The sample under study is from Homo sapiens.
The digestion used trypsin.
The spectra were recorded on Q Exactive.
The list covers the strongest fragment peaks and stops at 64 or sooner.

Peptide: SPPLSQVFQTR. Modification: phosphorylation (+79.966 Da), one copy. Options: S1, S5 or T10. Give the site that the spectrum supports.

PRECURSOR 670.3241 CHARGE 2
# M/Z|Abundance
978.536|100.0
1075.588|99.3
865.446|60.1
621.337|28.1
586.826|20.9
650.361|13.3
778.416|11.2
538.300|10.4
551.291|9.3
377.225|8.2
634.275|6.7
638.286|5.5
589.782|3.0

The modified site is S1, giving S[+79.9663]PPLSQVFQTR. With the modification on S1 there is a fit to y7 at 865.446, y8 at 978.536 and y9 at 1075.588; with it on S5 there is not. Putting the modification on S1 matches y7 at 865.446, y8 at 978.536 and y9 at 1075.588; putting it on T10 does not.

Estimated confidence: very high, 99%
Fragment annotation: 377.225 b4-H3PO4 | 538.300 y9²⁺ | 551.291 y4 | 586.826 y10²⁺ | 621.337 p-H3PO4²⁺ | 650.361 y5 | 778.416 y6 | 865.446 y7 | 978.536 y8 | 1075.588 y9